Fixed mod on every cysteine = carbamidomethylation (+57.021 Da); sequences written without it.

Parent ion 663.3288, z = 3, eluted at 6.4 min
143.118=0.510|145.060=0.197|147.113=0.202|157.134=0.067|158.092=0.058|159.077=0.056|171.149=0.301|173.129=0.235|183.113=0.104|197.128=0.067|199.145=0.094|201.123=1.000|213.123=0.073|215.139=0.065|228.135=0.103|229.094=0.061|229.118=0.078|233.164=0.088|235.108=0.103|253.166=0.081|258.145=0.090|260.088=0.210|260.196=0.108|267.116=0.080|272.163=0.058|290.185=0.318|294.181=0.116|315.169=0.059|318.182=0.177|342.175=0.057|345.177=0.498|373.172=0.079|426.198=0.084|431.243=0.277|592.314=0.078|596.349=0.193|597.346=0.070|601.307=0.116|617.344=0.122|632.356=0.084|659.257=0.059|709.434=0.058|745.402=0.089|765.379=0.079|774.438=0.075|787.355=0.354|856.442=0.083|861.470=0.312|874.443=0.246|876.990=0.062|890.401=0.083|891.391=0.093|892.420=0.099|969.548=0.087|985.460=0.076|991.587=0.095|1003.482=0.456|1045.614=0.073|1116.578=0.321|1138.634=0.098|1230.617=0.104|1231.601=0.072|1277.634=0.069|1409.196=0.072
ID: SGNLASLNDLEEQSVHFK (98%)
Mods: none
Mass error: -0.1 ppm
Intensity explained: 25%
Bonds covered: 10 of 17
Neutral mass: 1986.965 Da
Residues the ladder does not order: S1-G2, N3-N8, S14-V15
Peak annotations: b2 = 145.060; y1 = 147.113; internal-LAS = 272.163; y2 = 294.181; internal-SLN = 315.169; b5-17 = 426.198; y3 = 431.243; y5 = 617.344; y6 = 745.402; y7-18 = 856.442; y7 = 874.443; y8 = 1003.482; y9 = 1116.578; y10 = 1231.601

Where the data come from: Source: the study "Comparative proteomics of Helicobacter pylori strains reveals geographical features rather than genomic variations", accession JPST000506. Conditions of this sample: organism: Helicobacter pylori. Proteolysis: trypsin.